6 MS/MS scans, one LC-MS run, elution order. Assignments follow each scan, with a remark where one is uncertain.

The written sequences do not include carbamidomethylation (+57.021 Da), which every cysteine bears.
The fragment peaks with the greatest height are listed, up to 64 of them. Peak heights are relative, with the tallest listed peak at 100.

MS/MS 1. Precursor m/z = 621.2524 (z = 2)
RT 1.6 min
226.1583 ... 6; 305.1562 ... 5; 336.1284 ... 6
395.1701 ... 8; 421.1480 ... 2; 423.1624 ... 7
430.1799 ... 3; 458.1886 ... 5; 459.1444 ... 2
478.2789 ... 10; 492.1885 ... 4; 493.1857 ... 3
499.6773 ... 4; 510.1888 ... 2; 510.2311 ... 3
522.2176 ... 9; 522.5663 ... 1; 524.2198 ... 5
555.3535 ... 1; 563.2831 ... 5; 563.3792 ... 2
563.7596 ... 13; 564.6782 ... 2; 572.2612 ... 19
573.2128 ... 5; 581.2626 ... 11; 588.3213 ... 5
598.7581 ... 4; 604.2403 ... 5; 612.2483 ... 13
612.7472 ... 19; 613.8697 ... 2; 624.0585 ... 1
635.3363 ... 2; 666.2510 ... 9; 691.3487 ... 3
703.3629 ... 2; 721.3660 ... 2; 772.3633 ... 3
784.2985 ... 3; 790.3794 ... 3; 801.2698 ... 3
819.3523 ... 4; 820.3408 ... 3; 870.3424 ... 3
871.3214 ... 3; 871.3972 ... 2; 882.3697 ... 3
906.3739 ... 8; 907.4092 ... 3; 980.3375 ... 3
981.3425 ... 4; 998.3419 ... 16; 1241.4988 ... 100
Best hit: (-17.03)-QSHSSSS(+79.97)PHPK
Match probability: 0.65
Alternative assignments: (-17.03)-QSHSSS(+79.97)SPHPK [0.20]; (-17.03)-QSHSS(+79.97)SSPHPK [0.10]
Interpreted peaks (first sequence): {"336.1284": "b3", "395.1701": "a4", "423.1624": "b4", "478.2789": "y4", "492.1885": "b5-H2O", "499.6773": "b9 2+", "510.1888": "b5", "522.2176": "y9 2+", "572.2612": "parent-H3PO4 2+", "612.2483": "parent-H2O 2+", "612.7472": "parent-NH3 2+", "666.2510": "b7-H3PO4", "721.3660": "y7-H3PO4", "819.3523": "y7", "906.3739": "y8", "980.3375": "b9-H2O", "998.3419": "b9", "1241.4988": "parent"}

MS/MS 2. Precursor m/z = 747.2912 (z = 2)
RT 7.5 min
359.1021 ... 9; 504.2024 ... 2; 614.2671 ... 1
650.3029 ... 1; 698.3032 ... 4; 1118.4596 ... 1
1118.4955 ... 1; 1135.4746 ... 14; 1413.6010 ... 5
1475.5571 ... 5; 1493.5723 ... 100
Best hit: RGGHQNNY(+79.97)KPY(+79.97)
Match probability: 0.90
Modified residues: phosphorylation on Y8 and phosphorylation on Y11
Calculated monoisotopic mass: 1492.5650 Da
Precursor error: +1.9 ppm
Intensity explained: 91%
Interpreted peaks: {"359.1021": "y2", "504.2024": "b8 2+", "650.3029": "b6", "698.3032": "parent-H3PO4 2+", "1118.4596": "b9-NH3", "1135.4746": "b9", "1493.5723": "parent"}

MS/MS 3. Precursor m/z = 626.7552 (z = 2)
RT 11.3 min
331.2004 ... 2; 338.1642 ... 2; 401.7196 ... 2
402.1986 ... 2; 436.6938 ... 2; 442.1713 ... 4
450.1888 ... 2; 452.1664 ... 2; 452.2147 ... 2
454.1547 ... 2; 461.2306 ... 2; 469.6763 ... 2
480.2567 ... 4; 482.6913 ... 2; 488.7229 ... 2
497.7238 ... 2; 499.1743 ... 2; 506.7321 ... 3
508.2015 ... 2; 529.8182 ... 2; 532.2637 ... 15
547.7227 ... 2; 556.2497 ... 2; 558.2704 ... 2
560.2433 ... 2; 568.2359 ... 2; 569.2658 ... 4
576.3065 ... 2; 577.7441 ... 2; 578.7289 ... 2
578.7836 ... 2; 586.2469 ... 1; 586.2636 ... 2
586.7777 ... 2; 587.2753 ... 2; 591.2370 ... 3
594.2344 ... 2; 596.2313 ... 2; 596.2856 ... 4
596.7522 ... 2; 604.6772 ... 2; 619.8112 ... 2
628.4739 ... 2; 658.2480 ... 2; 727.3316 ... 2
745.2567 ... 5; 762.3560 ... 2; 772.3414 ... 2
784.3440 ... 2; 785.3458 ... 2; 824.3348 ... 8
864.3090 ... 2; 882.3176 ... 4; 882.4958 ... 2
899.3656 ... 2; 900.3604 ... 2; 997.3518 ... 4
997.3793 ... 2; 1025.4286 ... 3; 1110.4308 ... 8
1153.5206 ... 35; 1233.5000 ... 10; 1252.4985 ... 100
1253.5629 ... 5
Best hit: AALDHSCS(+79.97)PSK
Match probability: 0.85
Alternative assignments: AALDHS(+79.97)CSPSK [0.10]
Modified residues: phosphorylation on S8
Calculated monoisotopic mass: 1251.4955 Da
Precursor error: +0.3 ppm
Intensity explained: 49%
Interpreted peaks (first sequence): {"331.2004": "y3", "450.1888": "y8-H3PO4 2+", "499.1743": "y8 2+", "506.7321": "y9-H3PO4 2+", "560.2433": "y5-H3PO4", "591.2370": "y10 2+", "745.2567": "y6", "784.3440": "y7-H3PO4", "824.3348": "b8-H3PO4", "864.3090": "y7-H2O", "882.3176": "y7", "899.3656": "y8-H3PO4", "997.3518": "y8", "1110.4308": "y9", "1252.4985": "parent"}

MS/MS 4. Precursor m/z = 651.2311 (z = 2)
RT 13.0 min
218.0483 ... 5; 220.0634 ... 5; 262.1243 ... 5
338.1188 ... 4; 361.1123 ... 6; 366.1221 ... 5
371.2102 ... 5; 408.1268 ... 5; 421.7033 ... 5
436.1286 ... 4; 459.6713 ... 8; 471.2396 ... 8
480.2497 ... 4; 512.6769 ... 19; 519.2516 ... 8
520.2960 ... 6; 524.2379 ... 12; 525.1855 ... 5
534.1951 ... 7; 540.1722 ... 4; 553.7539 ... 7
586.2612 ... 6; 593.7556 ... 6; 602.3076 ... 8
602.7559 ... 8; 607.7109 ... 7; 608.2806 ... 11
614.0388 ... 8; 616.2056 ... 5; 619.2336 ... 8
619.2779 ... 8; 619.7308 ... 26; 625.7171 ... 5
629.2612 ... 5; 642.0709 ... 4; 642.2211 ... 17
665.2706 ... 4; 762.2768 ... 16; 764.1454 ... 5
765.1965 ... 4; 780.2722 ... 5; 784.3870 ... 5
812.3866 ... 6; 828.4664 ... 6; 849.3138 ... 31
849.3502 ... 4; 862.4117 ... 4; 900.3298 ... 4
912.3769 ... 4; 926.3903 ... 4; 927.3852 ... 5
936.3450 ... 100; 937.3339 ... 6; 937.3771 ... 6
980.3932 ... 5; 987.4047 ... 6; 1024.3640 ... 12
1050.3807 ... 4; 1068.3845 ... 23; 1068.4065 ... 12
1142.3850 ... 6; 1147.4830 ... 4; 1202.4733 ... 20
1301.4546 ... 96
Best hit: SM(+15.99)MSSY(+79.97)SAADR
Match probability: 0.70
Alternative assignments: SMM(+15.99)SSY(+79.97)SAADR [0.30]
Interpreted peaks (first sequence): {"338.1188": "a3", "366.1221": "b3", "459.6713": "y8-H2O 2+", "519.2516": "y5", "525.1855": "y9-H2O 2+", "534.1951": "y9 2+", "540.1722": "b5", "607.7109": "y10 2+", "619.2336": "parent-CH4SO 2+", "642.2211": "parent-H2O 2+", "762.2768": "y6", "765.1965": "b6-H2O", "849.3138": "y7", "936.3450": "y8", "1301.4546": "parent"}

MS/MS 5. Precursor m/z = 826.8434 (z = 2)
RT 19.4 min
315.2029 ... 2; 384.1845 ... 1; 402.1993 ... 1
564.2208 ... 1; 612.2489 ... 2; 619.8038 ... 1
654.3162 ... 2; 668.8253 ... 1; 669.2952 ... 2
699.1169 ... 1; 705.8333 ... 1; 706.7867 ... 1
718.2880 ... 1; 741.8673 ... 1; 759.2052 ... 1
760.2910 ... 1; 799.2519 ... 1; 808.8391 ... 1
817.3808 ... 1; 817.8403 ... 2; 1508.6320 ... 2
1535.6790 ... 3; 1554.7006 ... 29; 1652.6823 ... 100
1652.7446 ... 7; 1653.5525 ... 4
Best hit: GSGDIS(+79.97)SDSIDHSPAK
Match probability: 0.45
Alternative assignments: GSGDISS(+79.97)DSIDHSPAK [0.40]; anything else [0.15]
Interpreted peaks (first sequence): {"315.2029": "y3", "612.2489": "y11 2+", "619.8038": "y12-H3PO4 2+", "654.3162": "y6", "669.2952": "b14-H3PO4 2+", "705.8333": "y14-H3PO4 2+", "799.2519": "b8", "817.8403": "parent-H2O 2+", "1508.6320": "y14", "1652.6823": "parent"}

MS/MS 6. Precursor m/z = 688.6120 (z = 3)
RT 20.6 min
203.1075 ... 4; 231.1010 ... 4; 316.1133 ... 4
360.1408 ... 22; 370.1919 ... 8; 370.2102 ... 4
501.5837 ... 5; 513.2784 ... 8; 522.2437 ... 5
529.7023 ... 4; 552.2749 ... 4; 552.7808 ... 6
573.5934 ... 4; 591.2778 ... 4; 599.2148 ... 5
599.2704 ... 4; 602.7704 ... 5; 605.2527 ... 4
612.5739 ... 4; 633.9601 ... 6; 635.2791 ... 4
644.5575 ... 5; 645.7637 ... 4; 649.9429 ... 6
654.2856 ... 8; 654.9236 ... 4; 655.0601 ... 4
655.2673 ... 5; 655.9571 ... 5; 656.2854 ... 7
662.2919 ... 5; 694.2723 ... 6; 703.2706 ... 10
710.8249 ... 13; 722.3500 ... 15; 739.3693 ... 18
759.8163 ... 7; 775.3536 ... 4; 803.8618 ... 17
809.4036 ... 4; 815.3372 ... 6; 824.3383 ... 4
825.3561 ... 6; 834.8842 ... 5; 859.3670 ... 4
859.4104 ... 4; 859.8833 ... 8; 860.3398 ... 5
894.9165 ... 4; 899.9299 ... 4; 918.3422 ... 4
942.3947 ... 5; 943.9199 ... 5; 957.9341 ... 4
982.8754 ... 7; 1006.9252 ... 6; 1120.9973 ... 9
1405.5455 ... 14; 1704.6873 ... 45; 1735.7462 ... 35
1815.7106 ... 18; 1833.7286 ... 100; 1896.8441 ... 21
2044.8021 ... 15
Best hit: TEEGEIDYS(+79.97)AEEGENRR
Match probability: 0.90
Modified residues: phosphorylation on S9
Calculated monoisotopic mass: 2062.8117 Da
Precursor error: +1.2 ppm
Intensity explained: 55%
Interpreted peaks: {"231.1010": "b2", "316.1133": "internal EEG", "360.1408": "b3", "645.7637": "y10 2+", "654.2856": "y11-H3PO4 2+", "655.9571": "parent-H3PO4 3+", "656.2854": "parent-H3PO4 3+ M+1", "694.2723": "y11-H2O 2+", "703.2706": "y11 2+", "710.8249": "y12-H3PO4 2+", "759.8163": "y12 2+", "775.3536": "y13-H3PO4 2+", "803.8618": "y14-H3PO4 2+", "815.3372": "y13-H2O 2+", "824.3383": "y13 2+", "1405.5455": "y11", "1704.6873": "y14", "1735.7462": "y15-H3PO4", "1815.7106": "y15-H2O", "1833.7286": "y15"}

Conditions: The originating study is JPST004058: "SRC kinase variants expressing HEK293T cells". Species sampled: Homo sapiens. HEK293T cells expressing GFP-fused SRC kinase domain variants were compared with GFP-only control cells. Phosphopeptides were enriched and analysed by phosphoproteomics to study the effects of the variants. Conditions of this sample: strain: HEK293T; material: cell lysate; extract: TiO2 phosphopeptide enrichment. The peptides come from proteins digested with trypsin.